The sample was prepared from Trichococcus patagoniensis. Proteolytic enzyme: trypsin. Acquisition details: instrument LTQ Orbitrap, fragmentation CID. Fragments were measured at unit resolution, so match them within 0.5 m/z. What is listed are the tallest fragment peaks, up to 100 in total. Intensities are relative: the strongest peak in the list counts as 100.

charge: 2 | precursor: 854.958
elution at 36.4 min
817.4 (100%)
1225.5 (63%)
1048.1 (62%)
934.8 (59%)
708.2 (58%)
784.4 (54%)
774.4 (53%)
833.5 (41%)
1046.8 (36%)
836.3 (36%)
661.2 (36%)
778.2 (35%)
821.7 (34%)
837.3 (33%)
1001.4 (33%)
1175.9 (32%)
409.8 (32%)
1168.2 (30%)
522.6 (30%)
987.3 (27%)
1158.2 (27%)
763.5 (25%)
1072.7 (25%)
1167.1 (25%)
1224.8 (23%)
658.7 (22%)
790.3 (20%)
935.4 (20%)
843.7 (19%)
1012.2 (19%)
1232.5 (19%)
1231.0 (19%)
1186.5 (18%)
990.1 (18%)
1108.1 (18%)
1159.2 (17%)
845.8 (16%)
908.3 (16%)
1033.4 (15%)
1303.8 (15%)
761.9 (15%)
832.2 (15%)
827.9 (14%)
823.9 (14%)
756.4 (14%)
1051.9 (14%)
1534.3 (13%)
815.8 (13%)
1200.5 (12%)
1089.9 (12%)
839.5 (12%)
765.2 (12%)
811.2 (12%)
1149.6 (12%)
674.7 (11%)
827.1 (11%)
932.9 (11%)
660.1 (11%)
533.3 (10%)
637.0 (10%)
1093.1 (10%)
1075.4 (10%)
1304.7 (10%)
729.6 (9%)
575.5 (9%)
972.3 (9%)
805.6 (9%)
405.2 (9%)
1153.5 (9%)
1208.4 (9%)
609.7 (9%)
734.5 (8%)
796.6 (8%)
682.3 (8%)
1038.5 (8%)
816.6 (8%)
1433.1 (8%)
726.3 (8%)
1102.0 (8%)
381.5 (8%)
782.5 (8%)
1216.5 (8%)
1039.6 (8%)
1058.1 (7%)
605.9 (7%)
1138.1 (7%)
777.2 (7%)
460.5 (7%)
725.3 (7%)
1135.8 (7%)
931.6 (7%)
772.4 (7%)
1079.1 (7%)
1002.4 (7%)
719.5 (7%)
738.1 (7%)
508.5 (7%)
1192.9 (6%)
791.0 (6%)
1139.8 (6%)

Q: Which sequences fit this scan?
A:
- (-17.03)-QAQVLNAGGIIQQETR - 99%

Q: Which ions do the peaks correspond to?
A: 405.2 [y3], 533.3 [y4], 661.2 [y5], 708.2 [b7], 756.4 [y6-H2O], 765.2 [b8], 774.4 [y6], 845.8 [prec-H2O++], 935.4 [b10], 1001.4 [y9], 1002.4 [y9 isotope], 1072.7 [y10], 1186.5 [y11]

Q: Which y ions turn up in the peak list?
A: y3, y4, y5, y6, y9, y10 and y11.

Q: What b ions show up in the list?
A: b7, b8 and b10.